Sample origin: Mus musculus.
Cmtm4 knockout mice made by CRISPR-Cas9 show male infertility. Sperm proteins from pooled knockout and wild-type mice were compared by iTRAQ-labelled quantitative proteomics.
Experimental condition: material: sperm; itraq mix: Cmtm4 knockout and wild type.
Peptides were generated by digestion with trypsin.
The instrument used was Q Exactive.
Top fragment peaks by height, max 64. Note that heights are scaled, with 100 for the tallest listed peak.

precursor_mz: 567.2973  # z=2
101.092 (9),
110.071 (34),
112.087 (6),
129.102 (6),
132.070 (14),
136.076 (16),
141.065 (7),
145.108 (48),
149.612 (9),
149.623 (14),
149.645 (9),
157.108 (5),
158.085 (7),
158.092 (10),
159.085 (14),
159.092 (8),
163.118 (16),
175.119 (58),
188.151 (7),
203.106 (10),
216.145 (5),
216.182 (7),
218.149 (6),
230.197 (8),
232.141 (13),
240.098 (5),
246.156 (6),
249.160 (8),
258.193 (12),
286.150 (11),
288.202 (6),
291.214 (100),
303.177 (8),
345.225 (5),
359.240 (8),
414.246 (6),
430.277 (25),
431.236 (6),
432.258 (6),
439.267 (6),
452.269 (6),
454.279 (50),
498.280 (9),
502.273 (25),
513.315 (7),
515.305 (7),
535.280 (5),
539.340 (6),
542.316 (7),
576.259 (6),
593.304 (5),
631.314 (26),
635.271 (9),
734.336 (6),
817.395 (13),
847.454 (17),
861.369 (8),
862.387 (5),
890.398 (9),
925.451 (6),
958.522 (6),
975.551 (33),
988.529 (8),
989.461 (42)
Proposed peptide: [iTRAQ4plex]-AC[Carbamidomethyl]AEIAAQR
Match confidence: 0.80
Peak assignments: 175.119 (y1+); 303.177 (y2+); 216.145 (b1+); 576.259 (b4+); 157.108 (y1-H2O+); 158.092 (y1-NH3+); 286.150 (y2-NH3+); 188.151 (a1+); 112.087 (R-NH3 immonium); 145.108 (cleaved tag)